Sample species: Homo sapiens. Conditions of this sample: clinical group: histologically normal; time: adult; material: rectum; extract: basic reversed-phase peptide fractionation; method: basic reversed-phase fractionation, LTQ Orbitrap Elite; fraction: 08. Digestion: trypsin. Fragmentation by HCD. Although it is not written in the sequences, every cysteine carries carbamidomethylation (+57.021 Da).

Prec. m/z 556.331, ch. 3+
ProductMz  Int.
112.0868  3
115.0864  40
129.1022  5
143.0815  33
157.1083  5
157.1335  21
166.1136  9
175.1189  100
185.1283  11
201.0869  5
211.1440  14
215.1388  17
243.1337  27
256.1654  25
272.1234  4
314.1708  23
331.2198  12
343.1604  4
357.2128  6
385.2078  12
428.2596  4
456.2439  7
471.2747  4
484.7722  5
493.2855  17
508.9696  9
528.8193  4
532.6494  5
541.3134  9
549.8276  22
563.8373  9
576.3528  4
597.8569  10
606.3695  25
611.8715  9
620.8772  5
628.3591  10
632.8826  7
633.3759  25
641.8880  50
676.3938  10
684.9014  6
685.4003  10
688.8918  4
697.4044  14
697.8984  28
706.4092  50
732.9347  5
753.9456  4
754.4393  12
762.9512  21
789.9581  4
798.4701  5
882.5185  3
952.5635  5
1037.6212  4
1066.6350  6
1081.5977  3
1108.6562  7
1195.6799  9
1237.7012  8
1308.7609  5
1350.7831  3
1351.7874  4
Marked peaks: 175.1189 (y(1)), 331.2198 (y(2)), 166.1136 (y(2)++), 493.2855 (y(8)++), 549.8276 (y(9)++), 606.3695 (y(10)++), 641.8880 (y(11)++), 706.4092 (y(12)++), 471.2747 (y(12)+++), 762.9512 (y(13)++), 508.9696 (y(13)+++), 798.4701 (y(14)++), 532.6494 (y(14)+++), 143.0815 (b(2)), 256.1654 (b(3)), 385.2078 (b(4)), 456.2439 (b(5)), 157.1083 (y(1)-H2O), 484.7722 (y(8)-NH3++), 541.3134 (y(9)-NH3++), 597.8569 (y(10)-NH3++), 632.8826 (y(11)-H2O++), 633.3759 (y(11)-NH3++), 697.4044 (y(12)-H2O++), 697.8984 (y(12)-NH3++), 753.9456 (y(13)-H2O++), 789.9581 (y(14)-NH3++), 115.0864 (a(2)), 357.2128 (a(4)), 157.1335 (int(AL-CO)), 185.1283 (int(AL)), 201.0869 (int(EA)), 215.1388 (int(LE-CO)), 243.1337 (int(LE)), 314.1708 (int(ALE)), 112.0868 (immonium R-NH3)
Possible peptides: {"AALEALLGRLQAERR": 0.99}
PTMs: none
Formula: C71H127N25O21
Matched intensity: 79%
Source protein: Synemin (SYNM, O15061)
Position in protein: 128-142
Protein's organism: Homo sapiens
Observed mass: 1665.971 Da